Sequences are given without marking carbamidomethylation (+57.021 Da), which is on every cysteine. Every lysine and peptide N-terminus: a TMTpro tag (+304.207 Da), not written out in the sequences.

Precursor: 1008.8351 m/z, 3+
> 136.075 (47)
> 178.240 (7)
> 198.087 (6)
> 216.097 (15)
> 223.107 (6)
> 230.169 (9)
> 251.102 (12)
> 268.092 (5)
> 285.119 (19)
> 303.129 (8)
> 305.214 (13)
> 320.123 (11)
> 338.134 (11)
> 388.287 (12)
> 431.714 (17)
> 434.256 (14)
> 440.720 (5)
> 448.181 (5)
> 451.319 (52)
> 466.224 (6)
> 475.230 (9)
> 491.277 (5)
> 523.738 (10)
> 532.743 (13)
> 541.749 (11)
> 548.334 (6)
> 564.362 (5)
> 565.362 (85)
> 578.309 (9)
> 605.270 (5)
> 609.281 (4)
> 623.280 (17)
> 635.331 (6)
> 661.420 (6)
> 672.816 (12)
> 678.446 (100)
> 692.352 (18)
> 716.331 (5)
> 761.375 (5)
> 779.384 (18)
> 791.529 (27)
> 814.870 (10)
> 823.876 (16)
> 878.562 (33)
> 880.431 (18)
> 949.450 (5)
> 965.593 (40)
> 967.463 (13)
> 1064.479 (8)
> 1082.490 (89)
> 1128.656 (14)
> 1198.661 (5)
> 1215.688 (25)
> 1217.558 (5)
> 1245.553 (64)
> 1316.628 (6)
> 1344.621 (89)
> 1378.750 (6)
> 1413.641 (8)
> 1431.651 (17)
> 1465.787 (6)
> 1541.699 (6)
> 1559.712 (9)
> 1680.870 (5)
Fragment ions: Imm-Y at 136.08, internal SQ-H2O at 198.09, internal SQ at 216.10, internal SY-CO at 223.11, internal SY at 251.10, internal SQS-H2O at 285.12, internal SQS at 303.13, intact tag at 305.21, internal SYS-H2O at 320.12, internal SYS at 338.13, b1 at 434.26, y1 at 451.32, b2 at 491.28, y2-NH3 at 548.33, y2 at 565.36, b3 at 578.31, b4 at 635.33, y3-NH3 at 661.42, y3 at 678.45, b5 at 692.35, b6-H2O at 761.38, b6 at 779.38, y4 at 791.53, y5 at 878.56, b7 at 880.43, b8-H2O at 949.45, y6 at 965.59, b8 at 967.46, b9-H2O at 1064.48, b9 at 1082.49, y7 at 1128.66, y8-NH3 at 1198.66, y8 at 1215.69, a10 at 1217.56, b10 at 1245.55, a11 at 1316.63, b11 at 1344.62, y9 at 1378.75, b12-H2O at 1413.64, b12 at 1431.65, y10 at 1465.79, b13-H2O at 1541.70, b13 at 1559.71, y12 at 1680.87
Plausible peptides:
- EGSGGSTSDYVSQSYSYSSILNK (0.99)
PTMs: only the fixed ones
Molecular formula: C118[13C]14H204N28[15N]4O48
Calculated mass: 3023.4857 Da
Error: -0.7 ppm
Bond coverage: 22 of 22
Measured neutral mass: 3023.483 Da
Stretches of unproven order: none

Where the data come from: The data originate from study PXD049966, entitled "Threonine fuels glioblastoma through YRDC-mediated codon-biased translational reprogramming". This sample is of Homo sapiens origin. Conditions of this sample: strain: GSC456; material: glioblastoma stem cells; health: glioblastoma; fraction: 04. Protease: trypsin. How were the spectra acquired? On Orbitrap Fusion Lumos, using HCD.